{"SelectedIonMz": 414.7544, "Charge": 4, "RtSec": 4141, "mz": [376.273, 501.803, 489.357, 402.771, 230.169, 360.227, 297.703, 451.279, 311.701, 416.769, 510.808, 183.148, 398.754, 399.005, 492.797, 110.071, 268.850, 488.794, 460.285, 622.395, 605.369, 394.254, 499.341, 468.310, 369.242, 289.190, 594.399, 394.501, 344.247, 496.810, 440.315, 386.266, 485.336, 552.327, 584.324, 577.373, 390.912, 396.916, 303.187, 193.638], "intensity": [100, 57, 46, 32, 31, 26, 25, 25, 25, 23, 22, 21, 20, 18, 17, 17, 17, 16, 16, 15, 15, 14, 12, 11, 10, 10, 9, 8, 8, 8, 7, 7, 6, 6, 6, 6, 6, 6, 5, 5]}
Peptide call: (+229.16)-RVHPISTM(+15.99)IK(+229.16) 99%
PTMs: a TMT 6/10/11-plex tag on the N-terminus, oxidation on M8 and a TMT 6/10/11-plex tag on K10
Chemical formula: C68[13C]8H132N18[15N]2O18S
Calculated monoisotopic mass: 1654.9958 Da
Error: -4.4 ppm
Intensity explained: 69%
Bonds covered: 9 of 9
Observed mass: 1654.988 Da
Residues the ladder does not order: none
Explained peaks:
y1	376.273
y2	489.357
b1	386.266
b1 2+	193.638
b2	485.336
b3	622.395
b3 2+	311.701
b4 2+	360.227
b5 2+	416.769
b6 2+	460.285
b7 2+	510.808
b8 2+	584.324
b2-NH3	468.310
b3-NH3	605.369
b3-NH3 2+	303.187
b6-H2O 2+	451.279
b7-H2O 2+	501.803
a3	594.399
precursor-CH4SO 4+	398.754
imm. H	110.071
tag ion	230.169
precursor-CH4SO 4+ iso1	399.005

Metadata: Organisms in this study: Mus musculus and Rattus norvegicus. Peptides were generated by digestion with trypsin. Run on Q Exactive HF.